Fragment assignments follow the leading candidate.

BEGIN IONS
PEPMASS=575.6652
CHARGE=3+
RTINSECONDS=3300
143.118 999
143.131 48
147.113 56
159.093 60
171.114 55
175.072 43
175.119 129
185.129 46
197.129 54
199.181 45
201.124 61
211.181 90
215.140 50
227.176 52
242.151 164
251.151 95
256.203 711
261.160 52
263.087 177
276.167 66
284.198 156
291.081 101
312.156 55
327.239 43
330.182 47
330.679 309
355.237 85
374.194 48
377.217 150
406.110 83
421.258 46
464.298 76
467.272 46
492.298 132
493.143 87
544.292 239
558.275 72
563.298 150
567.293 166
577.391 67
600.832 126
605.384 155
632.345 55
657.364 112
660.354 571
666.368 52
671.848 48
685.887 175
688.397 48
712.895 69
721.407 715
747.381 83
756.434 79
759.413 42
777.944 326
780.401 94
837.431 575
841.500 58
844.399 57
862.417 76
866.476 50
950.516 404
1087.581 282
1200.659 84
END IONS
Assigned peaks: 143.118 is a1, 721.407 is y14²⁺, 256.203 is a2, 837.431 is y8, 950.516 is y9, 777.944 is y15²⁺, 1087.581 is y10, 544.292 is y10²⁺, 685.887 is y13²⁺, 567.293 is y5, 242.151 is internal-LAG, 284.198 is b2, 175.119 is y1, 600.832 is y11²⁺, 657.364 is y12²⁺, 251.151 is internal-LH, 780.401 is y7, 355.237 is b3, 1200.659 is y11, 464.298 is b9-H2O²⁺, 712.895 is y14-NH3²⁺, 171.114 is b1, 666.368 is y6, 227.176 is internal-IL, 421.258 is internal-GILH, 185.129 is internal-LA, 199.181 is internal-IL-CO, 327.239 is a3
Proposed sequence: [Carbamidomethyl]-ILAGILHLGNVGFTSR
P(correct): 75%
Not ruled out: none found

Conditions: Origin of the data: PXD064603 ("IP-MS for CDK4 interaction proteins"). Organism of origin: Homo sapiens. Sample details: strain: HEK-293T; material: cells; genotype: Flag-CDK4 overexpression; treatment: anti-Flag immunoprecipitation; time: 48 h after transfection; extract: Flag M2-agarose pull-down, SDS-PAGE. The proteins underwent trypsin digestion. Note that the data were acquired on Orbitrap Fusion Lumos with HCD fragmentation.